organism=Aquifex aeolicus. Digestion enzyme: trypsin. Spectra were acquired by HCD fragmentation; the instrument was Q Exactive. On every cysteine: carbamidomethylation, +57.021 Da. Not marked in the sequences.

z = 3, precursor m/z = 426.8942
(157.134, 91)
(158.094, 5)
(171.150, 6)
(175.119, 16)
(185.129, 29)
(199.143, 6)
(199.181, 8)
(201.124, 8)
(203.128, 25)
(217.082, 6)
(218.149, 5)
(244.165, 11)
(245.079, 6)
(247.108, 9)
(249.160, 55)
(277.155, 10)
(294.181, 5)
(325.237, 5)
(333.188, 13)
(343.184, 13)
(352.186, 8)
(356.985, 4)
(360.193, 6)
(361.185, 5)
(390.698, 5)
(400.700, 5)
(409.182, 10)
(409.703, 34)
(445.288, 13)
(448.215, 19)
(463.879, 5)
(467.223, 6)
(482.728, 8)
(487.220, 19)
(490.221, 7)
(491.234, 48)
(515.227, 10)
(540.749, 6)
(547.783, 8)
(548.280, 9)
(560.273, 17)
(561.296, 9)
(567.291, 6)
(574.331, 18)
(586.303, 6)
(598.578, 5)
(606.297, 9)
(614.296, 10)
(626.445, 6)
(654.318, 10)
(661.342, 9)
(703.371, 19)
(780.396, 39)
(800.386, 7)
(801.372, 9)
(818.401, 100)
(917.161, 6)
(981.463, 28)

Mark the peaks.
218.149 -> y2 +AK, 445.288 -> y4 +AR, 574.331 -> y5 +E, 703.371 -> y6 +E, 352.186 -> y6++, 818.401 -> y7 +N[Deamidated], 409.703 -> y7++, 981.463 -> y8 +Y, 491.234 -> y8++, 547.783 -> y9++ +I, 185.129 -> b2 +AI, 201.124 -> y2-NH3, 343.184 -> y6-H2O++, 800.386 -> y7-H2O, 801.372 -> y7-NH3, 400.700 -> y7-H2O++, 482.728 -> y8-NH3++, 157.134 -> a2, 217.082 -> int. N[Deamidated]E-CO, 245.079 -> int. N[Deamidated]E, 249.160 -> int. IY-CO, 277.155 -> int. IY, 548.280 -> y9++ iso1

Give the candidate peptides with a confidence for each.
AIIYN[Deamidated]EEARAK (99%)

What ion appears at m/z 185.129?
What appears at m/z 185.129 is b2, namely the first 2 residues (AI), charge 1+.

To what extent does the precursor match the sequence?
From the calculated m/z, 426.8945, an error of -0.6 ppm follows.